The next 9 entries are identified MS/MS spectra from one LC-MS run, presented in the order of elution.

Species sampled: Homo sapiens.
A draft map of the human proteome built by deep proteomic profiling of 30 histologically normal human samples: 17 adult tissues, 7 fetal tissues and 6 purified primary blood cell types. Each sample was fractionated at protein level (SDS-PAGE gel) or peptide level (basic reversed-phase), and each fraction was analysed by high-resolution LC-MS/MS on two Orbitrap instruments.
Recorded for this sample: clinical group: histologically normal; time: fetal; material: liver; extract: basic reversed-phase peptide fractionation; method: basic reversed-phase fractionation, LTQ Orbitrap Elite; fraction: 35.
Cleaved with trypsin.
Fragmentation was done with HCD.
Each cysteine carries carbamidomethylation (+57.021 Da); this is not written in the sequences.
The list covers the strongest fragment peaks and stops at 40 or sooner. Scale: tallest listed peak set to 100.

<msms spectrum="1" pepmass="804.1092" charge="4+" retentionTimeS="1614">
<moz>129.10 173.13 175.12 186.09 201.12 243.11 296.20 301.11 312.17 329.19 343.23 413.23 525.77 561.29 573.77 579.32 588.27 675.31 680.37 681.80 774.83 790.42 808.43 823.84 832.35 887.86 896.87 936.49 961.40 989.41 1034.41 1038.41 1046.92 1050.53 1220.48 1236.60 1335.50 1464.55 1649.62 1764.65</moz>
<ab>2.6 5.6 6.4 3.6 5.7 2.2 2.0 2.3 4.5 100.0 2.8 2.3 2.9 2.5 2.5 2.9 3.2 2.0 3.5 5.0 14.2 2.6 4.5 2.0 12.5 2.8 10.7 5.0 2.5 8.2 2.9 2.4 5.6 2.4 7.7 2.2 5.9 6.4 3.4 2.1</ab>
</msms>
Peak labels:
175.12 → y1
329.19 → y3
588.27 → y6
675.31 → y7
573.77 → y11(2+)
681.80 → y13(2+)
774.83 → y15(2+)
832.35 → y16(2+)
896.87 → y17(2+)
989.41 → y19(2+)
1046.92 → y20(2+)
201.12 → b2
579.32 → b5
680.37 → b6
808.43 → b7
936.49 → b8
1050.53 → b9
525.77 → b9(2+)
561.29 → b10(2+)
1236.60 → b11
312.17 → y3-NH3
823.84 → y16-NH3(2+)
887.86 → y17-H2O(2+)
1038.41 → y20-NH3(2+)
296.20 → b3-H2O
790.42 → b7-H2O
173.13 → a2
186.09 → internal NA
243.11 → internal QN
301.11 → internal NAD
Assignment: LSLQHTQQNADGQEDGESERNSNSSGDPGR [0.99]
PTMs: none; Precursor error: +3.9 ppm; Protein match: Carboxyl-terminal PDZ ligand of neuronal nitric oxide synthase protein (NOS1AP, O75052); Organism: Homo sapiens

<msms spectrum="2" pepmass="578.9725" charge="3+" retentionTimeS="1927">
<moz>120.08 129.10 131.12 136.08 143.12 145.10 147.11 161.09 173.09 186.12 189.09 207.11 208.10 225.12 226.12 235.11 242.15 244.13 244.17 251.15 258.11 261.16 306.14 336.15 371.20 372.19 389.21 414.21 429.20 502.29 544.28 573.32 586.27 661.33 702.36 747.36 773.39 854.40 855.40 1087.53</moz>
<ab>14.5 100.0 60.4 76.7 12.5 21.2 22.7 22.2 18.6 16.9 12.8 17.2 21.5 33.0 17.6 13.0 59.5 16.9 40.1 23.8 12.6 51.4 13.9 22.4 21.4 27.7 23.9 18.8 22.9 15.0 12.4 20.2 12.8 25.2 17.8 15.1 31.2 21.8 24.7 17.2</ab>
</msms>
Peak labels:
147.11 → y1
261.16 → y2
389.21 → y3
242.15 → b2
129.10 → y1-H2O
244.13 → y2-NH3
371.20 → y3-H2O
372.19 → y3-NH3
225.12 → b2-NH3
258.11 → internal AGE
306.14 → internal AYA
336.15 → internal TAY
136.08 → immonium Y
Assignment: LQTAYAGEKAEAIQNK [0.90]
PTMs: none; Precursor error: +0.5 ppm; Protein match: Spectrin beta chain, erythrocytic (SPTB, P11277); Organism: Homo sapiens

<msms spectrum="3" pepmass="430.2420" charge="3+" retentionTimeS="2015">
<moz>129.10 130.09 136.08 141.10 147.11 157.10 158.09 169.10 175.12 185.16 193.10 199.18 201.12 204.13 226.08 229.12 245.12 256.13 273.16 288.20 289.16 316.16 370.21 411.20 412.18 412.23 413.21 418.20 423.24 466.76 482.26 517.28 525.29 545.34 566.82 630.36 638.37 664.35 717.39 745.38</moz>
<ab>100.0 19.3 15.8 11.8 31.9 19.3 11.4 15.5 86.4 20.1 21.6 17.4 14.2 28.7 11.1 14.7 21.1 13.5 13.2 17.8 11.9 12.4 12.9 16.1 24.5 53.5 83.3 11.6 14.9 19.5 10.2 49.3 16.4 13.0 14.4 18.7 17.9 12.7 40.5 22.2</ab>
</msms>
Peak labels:
175.12 → y1
288.20 → y2
545.34 → y4
717.39 → y6
423.24 → y7(2+)
466.76 → y8(2+)
517.28 → y9(2+)
566.82 → y10(2+)
157.10 → b1
158.09 → y1-NH3
129.10 → a1
273.16 → internal SKG
Assignment: [Carbamyl]-LVTSKGDKELR [0.90]
PTMs: carbamylation on the N-terminus; Precursor error: -8.1 ppm; Protein match: Fibrinogen alpha chain (FGA, P02671); Organism: Homo sapiens

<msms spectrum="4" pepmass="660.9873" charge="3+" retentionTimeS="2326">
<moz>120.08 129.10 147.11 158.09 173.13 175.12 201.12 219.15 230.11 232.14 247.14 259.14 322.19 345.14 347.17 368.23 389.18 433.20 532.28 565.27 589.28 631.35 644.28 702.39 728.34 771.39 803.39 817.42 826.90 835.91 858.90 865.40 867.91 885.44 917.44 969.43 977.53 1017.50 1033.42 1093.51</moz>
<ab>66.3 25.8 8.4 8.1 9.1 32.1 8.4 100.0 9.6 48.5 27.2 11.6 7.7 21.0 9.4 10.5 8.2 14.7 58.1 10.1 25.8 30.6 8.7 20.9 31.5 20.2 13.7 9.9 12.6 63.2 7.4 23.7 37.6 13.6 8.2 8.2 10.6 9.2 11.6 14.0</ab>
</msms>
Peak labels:
175.12 → y1
232.14 → y2
347.17 → y3
532.28 → y5
631.35 → y6
702.39 → y7
817.42 → y8
803.39 → y15(2+)
867.91 → y16(2+)
917.44 → y17(2+)
247.14 → b2
1017.50 → b9
158.09 → y1-NH3
771.39 → y15-CH4SO(2+)
835.91 → y16-CH4SO(2+)
858.90 → y16-H2O(2+)
885.44 → y17-CH4SO(2+)
219.15 → a2
120.08 → immonium F
Assignment: FVEGAREVEM[Oxidation]DAVGKDGR [0.99]
PTMs: oxidation on M10; Precursor error: +1.5 ppm; Protein match: Carbamoyl-phosphate synthase [ammonia], mitochondrial (CPS1, P31327); Organism: Homo sapiens

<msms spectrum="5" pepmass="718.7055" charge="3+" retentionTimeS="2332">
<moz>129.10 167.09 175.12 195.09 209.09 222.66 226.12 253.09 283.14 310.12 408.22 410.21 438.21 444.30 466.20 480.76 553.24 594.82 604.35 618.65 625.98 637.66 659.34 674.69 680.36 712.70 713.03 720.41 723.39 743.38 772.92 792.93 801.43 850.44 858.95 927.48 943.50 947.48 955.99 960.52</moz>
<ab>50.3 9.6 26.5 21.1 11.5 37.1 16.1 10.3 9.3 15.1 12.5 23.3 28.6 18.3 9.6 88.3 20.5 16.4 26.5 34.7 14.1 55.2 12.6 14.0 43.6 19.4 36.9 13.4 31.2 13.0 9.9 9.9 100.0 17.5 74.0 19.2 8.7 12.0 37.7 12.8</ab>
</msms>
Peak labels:
175.12 → y1
444.30 → y3
222.66 → y3(2+)
960.52 → y8
480.76 → y8(2+)
594.82 → y10(2+)
659.34 → y11(2+)
723.39 → y12(2+)
772.92 → y13(2+)
801.43 → y14(2+)
858.95 → y15(2+)
927.48 → y16(2+)
618.65 → y16(3+)
955.99 → y17(2+)
637.66 → y17(3+)
680.36 → y18(3+)
438.21 → b4
553.24 → b5
743.38 → y6-NH3
943.50 → y8-NH3
792.93 → y14-NH3(2+)
850.44 → y15-NH3(2+)
947.48 → y17-NH3(2+)
226.12 → b2-H2O
283.14 → b3-H2O
410.21 → a4
712.70 → precursor-H2O(3+)
713.03 → precursor-NH3(3+)
167.09 → internal GH-CO
195.09 → internal GH
253.09 → internal HD
310.12 → internal GHD
Assignment: DKGHDGVKELDSLNSDRLR [0.99]
PTMs: none; Precursor error: +5.6 ppm; Protein match: D-beta-hydroxybutyrate dehydrogenase, mitochondrial (BDH1, Q02338); Organism: Homo sapiens

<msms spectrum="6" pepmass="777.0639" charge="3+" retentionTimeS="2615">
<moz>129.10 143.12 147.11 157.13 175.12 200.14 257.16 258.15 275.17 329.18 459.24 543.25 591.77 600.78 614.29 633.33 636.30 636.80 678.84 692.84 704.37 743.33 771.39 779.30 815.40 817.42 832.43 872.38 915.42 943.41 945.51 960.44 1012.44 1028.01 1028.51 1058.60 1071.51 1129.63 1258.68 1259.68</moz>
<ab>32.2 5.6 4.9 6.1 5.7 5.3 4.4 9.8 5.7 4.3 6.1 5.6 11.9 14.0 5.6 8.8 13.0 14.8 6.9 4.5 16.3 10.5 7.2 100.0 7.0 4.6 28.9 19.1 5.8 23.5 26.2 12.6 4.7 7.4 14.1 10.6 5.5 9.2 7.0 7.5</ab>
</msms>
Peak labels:
147.11 → y1
275.17 → y2
633.33 → y5
704.37 → y6
832.43 → y7
945.51 → y8
1058.60 → y9
1129.63 → y10
1258.68 → y11
543.25 → b4
614.29 → b5
743.33 → b6
872.38 → b7
943.41 → b8
1071.51 → b9
600.78 → b10(2+)
636.30 → b11(2+)
692.84 → b12(2+)
1028.01 → b18(2+)
129.10 → y1-H2O
257.16 → y2-H2O
258.15 → y2-NH3
815.40 → y7-NH3
591.77 → b10-H2O(2+)
915.42 → a8
771.39 → precursor-NH3(3+)
200.14 → internal AK
329.18 → internal EAK
636.80 → b11(2+) 13C
1028.51 → b18(2+) 13C
1259.68 → y11 13C
Assignment: ERQEAEEAKEALLQASRDQK [0.98]
PTMs: none; Precursor error: +1.2 ppm; Protein match: Moesin (MSN, P26038); Organism: Homo sapiens

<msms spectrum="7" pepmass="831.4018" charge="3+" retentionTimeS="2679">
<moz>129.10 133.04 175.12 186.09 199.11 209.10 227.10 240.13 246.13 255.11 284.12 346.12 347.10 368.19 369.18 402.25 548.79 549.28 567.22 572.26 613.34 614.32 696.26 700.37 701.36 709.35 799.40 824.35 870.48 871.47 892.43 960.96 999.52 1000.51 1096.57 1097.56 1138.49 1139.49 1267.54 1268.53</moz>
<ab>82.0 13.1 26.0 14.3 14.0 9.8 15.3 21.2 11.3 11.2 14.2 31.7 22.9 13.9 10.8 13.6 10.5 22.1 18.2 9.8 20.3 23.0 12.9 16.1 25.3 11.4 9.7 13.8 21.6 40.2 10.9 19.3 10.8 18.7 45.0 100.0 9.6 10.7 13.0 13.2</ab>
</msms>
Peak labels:
175.12 → y1
402.25 → y3
614.32 → y5
701.36 → y6
871.47 → y8
1000.51 → y9
1097.56 → y10
549.28 → y10(2+)
892.43 → y16(2+)
960.96 → y17(2+)
186.09 → b2
346.12 → b3
709.35 → b6
1138.49 → b10
1267.54 → b11
199.11 → internal PE-CO
209.10 → internal HA
227.10 → internal PE
284.12 → internal PEG
133.04 → immonium C(cam)
1268.53 → b11 13C
Assignment: GQCIIHAENDEKPEGLSPN[Deamidated]LNR [0.85] / GQCIIHAENDEKPEGLSPNLN[Deamidated]R [0.05]
These differ only in where the modification sits.
PTMs: deamidation on N19; Precursor error: +3.0 ppm; Protein match: Alpha-fetoprotein (AFP, P02771); Organism: Homo sapiens

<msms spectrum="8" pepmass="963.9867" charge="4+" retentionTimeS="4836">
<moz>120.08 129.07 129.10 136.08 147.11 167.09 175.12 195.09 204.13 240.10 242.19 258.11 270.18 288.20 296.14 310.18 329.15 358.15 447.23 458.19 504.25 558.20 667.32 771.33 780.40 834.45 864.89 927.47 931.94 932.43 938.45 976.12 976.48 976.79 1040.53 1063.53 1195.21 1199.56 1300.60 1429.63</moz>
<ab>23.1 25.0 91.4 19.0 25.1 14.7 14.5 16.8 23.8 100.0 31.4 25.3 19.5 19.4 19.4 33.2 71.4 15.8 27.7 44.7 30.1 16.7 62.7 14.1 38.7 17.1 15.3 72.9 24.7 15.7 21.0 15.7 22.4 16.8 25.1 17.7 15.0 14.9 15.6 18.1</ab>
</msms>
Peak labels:
147.11 → y1
310.18 → y2
447.23 → y3
504.25 → y4
667.32 → y5
780.40 → y6
927.47 → y7
1040.53 → y26(3+)
258.11 → b2
329.15 → b3
458.19 → b4
938.45 → b24(3+)
129.10 → y1-H2O
240.10 → b2-H2O
167.09 → internal GH-CO
195.09 → internal GH
242.19 → internal LK
358.15 → internal YGH
558.20 → internal PSDEE
120.08 → immonium F
136.08 → immonium Y
Assignment: [Acetyl]-SQAEFEKAAEEVRHLKTKPSDEEMLFIYGHYK [0.90]
PTMs: acetylation on the N-terminus; Precursor error: +9.0 ppm; Protein match: Acyl-CoA-binding protein (DBI, P07108); Organism: Homo sapiens

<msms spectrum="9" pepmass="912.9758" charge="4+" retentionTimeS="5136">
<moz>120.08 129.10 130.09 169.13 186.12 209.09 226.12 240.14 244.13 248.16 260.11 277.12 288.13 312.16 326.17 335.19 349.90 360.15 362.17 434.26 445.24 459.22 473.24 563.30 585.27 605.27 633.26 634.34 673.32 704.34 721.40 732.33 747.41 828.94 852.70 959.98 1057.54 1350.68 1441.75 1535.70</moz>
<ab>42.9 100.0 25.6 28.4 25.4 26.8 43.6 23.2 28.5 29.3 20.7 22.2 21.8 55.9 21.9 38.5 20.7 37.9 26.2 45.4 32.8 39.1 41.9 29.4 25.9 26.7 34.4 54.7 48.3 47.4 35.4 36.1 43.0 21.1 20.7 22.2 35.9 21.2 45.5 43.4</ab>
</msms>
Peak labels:
248.16 → y2
335.19 → y3
434.26 → y4
563.30 → y5
634.34 → y6
747.41 → y7
721.40 → y13(2+)
244.13 → b2
129.10 → y1-H2O
130.09 → y1-NH3
226.12 → b2-H2O
312.16 → internal PVD
362.17 → internal VDF
459.22 → internal PVDF
673.32 → internal PVDFVD
120.08 → immonium F
Assignment: DKGTMLGKIEFEGQPVDFVDPNKQNLIAEVSTK with an M+1 precursor [0.85]
PTMs: none; Protein match: Carbamoyl-phosphate synthase [ammonia], mitochondrial (CPS1, P31327); Organism: Homo sapiens